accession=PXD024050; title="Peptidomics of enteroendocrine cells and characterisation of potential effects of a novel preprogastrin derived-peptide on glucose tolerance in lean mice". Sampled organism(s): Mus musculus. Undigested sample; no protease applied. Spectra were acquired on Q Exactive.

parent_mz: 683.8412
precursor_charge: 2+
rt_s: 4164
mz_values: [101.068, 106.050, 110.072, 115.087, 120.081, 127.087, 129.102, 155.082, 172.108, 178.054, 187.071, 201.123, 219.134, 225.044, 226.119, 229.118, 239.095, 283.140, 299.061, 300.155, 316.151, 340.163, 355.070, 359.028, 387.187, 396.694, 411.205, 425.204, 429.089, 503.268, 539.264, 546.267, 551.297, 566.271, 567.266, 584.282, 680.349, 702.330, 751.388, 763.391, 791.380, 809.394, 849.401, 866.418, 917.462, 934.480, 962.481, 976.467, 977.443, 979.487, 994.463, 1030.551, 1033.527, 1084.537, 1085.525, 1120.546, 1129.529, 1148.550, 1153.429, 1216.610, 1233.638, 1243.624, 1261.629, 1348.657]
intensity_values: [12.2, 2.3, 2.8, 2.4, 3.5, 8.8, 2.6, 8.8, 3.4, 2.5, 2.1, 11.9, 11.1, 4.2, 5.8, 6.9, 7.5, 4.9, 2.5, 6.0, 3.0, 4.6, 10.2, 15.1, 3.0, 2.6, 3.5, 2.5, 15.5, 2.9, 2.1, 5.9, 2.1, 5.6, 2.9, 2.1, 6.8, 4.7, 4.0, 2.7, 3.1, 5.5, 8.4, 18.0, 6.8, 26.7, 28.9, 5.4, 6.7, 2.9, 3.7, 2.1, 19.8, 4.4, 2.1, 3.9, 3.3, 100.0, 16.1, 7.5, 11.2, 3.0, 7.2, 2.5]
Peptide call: GPQGPQHFIADLS
Certainty: 0.99
Modified residues: none
Molecular formula: C61H91N17O19
Theoretical neutral mass: 1365.6677 Da
Mass error: +0.1 ppm
Explained intensity: 55%
Cleavages seen: 9 of 12
Organism: Mus musculus
Precursor neutral mass: 1365.668 Da
Stretches of unproven order: G1-P2, P5-H7
Peak annotations:
* 106.050 = y1
* 110.072 = Imm-H
* 120.081 = Imm-F
* 127.087 = a2
* 155.082 = b2
* 187.071 = internal-AD
* 201.123 = y2-H2O
* 219.134 = y2
* 226.119 = internal-PQ
* 229.118 = internal-DL
* 283.140 = b3
* 300.155 = internal-IAD
* 316.151 = y3-H2O
* 340.163 = b4
* 387.187 = y4-H2O
* 425.204 = b8++
* 566.271 = b11-NH3++
* 702.330 = b7
* 849.401 = b8
* 962.481 = b9
* 1033.527 = b10
* 1084.537 = y10
* 1148.550 = b11
* 1233.638 = a12
* 1243.624 = b12-H2O
* 1261.629 = b12